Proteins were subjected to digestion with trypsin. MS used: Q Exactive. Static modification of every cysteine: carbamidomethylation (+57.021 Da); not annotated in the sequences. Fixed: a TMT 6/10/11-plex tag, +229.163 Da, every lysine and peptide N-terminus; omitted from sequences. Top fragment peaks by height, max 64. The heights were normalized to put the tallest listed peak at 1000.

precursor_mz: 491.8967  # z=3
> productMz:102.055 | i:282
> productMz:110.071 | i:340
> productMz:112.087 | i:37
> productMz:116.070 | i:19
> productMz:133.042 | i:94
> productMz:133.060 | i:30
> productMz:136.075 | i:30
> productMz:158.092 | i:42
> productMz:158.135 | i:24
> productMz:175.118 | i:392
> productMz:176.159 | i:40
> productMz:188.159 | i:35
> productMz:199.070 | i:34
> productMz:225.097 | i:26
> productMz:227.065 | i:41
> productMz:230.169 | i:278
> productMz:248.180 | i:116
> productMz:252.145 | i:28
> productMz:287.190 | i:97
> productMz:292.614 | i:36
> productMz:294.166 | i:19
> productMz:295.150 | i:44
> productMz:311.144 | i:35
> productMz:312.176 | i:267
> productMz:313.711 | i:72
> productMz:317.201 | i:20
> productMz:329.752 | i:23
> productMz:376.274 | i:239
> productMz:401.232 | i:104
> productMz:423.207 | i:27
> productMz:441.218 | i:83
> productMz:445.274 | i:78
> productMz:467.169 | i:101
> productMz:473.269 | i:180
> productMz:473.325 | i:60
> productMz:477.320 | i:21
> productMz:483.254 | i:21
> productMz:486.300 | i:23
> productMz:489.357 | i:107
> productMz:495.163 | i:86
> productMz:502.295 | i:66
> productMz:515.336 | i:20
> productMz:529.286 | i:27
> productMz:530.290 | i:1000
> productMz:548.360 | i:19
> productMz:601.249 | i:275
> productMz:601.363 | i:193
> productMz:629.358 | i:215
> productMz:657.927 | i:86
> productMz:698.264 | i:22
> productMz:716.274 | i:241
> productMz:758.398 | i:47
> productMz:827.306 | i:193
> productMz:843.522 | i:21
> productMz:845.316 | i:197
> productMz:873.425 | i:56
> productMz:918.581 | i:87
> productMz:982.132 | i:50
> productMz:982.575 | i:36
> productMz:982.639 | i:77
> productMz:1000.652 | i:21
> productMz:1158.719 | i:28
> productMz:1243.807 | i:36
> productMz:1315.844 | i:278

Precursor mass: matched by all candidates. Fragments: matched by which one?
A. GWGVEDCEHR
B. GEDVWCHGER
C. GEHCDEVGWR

Answer: A, GWGVEDCEHR.

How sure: almost certain, 99%
Peaks accounted for: b3 = 530.290 | y1 = 175.118 | immonium H = 110.071 | immonium E = 102.055 | whole tag = 230.169 | y4 = 601.249 | y2 = 312.176 | y5 = 716.274 | b4 = 629.358 | y6 = 845.316 | a4 = 601.363 | y6-H2O = 827.306 | b2 = 473.269 | b1 = 287.190 | immonium C(cam) = 133.042 | y3 = 441.218 | a2 = 445.274 | a3 = 502.295 | b6 = 873.425 | b5 = 758.398 | y2-NH3 = 295.150 | y1-NH3 = 158.092 | immonium R-NH3 = 112.087 | y4-NH3^2 = 292.614 | y3-H2O = 423.207 | y5-H2O = 698.264 | y2-H2O = 294.166